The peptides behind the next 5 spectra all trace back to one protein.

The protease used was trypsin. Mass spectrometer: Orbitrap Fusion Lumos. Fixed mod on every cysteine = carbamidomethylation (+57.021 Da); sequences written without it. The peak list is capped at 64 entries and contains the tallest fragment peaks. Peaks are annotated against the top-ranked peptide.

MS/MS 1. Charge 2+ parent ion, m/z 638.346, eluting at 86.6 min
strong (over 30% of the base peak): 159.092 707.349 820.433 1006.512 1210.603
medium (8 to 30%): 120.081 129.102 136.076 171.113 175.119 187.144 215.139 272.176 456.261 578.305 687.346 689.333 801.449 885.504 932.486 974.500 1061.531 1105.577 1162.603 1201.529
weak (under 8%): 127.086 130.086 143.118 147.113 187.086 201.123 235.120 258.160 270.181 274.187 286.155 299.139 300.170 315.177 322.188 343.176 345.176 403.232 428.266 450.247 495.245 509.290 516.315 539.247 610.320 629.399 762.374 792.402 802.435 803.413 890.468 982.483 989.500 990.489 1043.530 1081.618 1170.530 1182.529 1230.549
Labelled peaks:
mz,ion
120.081,Imm-F
143.118,a2
159.092,Imm-W
171.113,b2
175.119,y1
258.160,int(VW-28)
270.181,b3
272.176,int(WI-28)
286.155,int(VW)
300.170,int(WI)
322.188,y2
343.176,int(GVW)
345.176,y5-18^2
428.266,a4
450.247,y3
456.261,b4
495.245,y7-17^2
578.305,y4
689.333,y5-18
707.349,y5
803.413,y6-17
820.433,y6
1006.512,y7
1105.577,y8
1162.603,y9
Peptide call: LGVWIEQQFR 99%

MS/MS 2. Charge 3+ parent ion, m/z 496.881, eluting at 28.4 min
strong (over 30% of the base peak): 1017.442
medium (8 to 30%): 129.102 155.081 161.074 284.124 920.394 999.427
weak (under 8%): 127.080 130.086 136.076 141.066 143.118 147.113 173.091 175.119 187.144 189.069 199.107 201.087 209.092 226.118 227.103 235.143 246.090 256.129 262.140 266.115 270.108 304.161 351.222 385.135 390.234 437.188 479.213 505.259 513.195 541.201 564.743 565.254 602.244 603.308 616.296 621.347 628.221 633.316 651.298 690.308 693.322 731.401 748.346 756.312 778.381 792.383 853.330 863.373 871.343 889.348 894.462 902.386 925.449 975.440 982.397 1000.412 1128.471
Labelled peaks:
mz,ion
129.102,y1-18
130.086,y1-17
147.113,y1
155.081,int(GP)
161.074,a2
189.069,b2
199.107,int(PE-28)
209.092,int(PE-18)
227.103,int(PE)
246.090,b3
262.140,y2
266.115,int(GPE-18)
270.108,int(PGD)
284.124,int(GPE)
385.135,int(PGDD)
390.234,y3
505.259,y4
513.195,int(PGDDQ)
564.743,y10-18^2
616.296,y5-17
628.221,int(PGDDQD)
633.316,y5
748.346,y6
863.373,y7
902.386,y8-18
920.394,y8
999.427,y9-18
1000.412,y9-17
1017.442,y9
1128.471,y10-18
Peptide call: GMGPEPGDDQDKDK 99%

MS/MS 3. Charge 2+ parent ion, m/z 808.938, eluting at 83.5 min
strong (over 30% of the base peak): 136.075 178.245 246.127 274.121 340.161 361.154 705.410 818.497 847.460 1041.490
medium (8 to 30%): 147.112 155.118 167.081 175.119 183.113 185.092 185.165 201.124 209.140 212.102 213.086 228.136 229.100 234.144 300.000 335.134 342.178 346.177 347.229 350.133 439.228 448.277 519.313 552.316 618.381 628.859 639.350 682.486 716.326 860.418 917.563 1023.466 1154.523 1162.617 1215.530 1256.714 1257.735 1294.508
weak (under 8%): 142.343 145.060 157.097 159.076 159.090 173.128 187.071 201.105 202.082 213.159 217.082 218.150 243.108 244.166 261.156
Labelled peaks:
mz,ion
147.112,y1
234.144,y2
246.127,a2
274.121,b2
340.161,int(PNQ)
342.178,int(NQV)
347.229,y3
361.154,b3
439.228,int(PNQV)
448.277,y4
519.313,y5
552.316,int(PNQVI)
618.381,y6
628.859,y12^2
705.410,y7
818.497,y8
917.563,y9
1256.714,y12
Peptide call: CLSPNQVISVATLSK 99%

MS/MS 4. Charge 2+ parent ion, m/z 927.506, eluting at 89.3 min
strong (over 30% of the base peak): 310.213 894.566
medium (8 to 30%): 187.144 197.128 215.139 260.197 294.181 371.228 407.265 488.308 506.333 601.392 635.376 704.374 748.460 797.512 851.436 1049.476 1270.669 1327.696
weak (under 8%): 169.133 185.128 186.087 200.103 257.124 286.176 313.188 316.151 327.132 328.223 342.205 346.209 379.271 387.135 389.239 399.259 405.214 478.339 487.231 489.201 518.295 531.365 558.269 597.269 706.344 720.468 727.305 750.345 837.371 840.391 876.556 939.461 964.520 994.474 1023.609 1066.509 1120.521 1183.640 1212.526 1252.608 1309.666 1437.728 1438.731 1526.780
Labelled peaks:
mz,ion
185.128,int(IA)
186.087,int(QG)
187.144,a2
197.128,b2-18
200.103,int(AQ)
215.139,b2
257.124,int(AQG)
260.197,y2
286.176,int(TIA)
294.181,int(PPV)
310.213,b3-18
313.188,int(IAQ)
328.223,b3
342.205,int(LVE)
371.228,y3-18
387.135,int(CEP)
389.239,y3
399.259,b4
407.265,int(PPVL)
488.308,y4
506.333,int(PPVLV)
601.392,y5
635.376,int(PPVLVE)
797.512,y7
876.556,y8-18
894.566,y8
1023.609,y9
1183.640,y10
1270.669,y11
1327.696,y12
1437.728,y13-18
1438.731,y13-17
1526.780,y14
Peptide call: LTIAQGSCEPPVLVELK 99%

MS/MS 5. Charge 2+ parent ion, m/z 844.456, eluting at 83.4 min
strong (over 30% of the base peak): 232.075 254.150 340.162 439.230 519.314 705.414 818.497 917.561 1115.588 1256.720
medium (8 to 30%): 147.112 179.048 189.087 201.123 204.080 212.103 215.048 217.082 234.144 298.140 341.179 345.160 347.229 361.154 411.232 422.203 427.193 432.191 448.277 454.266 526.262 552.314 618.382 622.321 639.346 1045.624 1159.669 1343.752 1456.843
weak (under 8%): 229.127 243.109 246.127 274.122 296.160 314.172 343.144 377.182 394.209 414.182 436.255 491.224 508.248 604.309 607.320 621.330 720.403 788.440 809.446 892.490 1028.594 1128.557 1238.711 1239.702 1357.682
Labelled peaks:
mz,ion
147.112,y1
201.123,int(LS)
204.080,a2
212.103,int(PN)
232.075,b2
234.144,y2
243.109,int(NQ)
246.127,int(CL-28)
274.122,int(CL)
340.162,int(PNQ)
343.144,int(CLS-18)
345.160,b3
347.229,y3
361.154,int(CLS)
414.182,b4-18
427.193,int(SPNQ)
432.191,b4
439.230,int(PNQV)
448.277,y4
519.314,y5
552.314,int(PNQVI)
618.382,y6
639.346,int(PNQVIS)
705.414,y7
720.403,y14-17^2
818.497,y8
917.561,y9
1028.594,y10-17
1045.624,y10
1159.669,y11
1238.711,y12-18
1239.702,y12-17
1256.720,y12
1343.752,y13
1456.843,y14
Peptide call: ACLSPNQVISVATLSK 99%

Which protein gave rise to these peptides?
Cytosol aminopeptidase domain-containing protein (g.27273, A0A1B6GLC1, Cuerna arida).

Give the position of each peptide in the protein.
GMGPEPGDDQDKDK (9-22), LGVWIEQQFR (68-77), LTIAQGSCEPPVLVELK (164-180), ACLSPNQVISVATLSK (291-306), CLSPNQVISVATLSK (292-306).

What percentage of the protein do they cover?
covered=57; length=433 residues; coverage=13%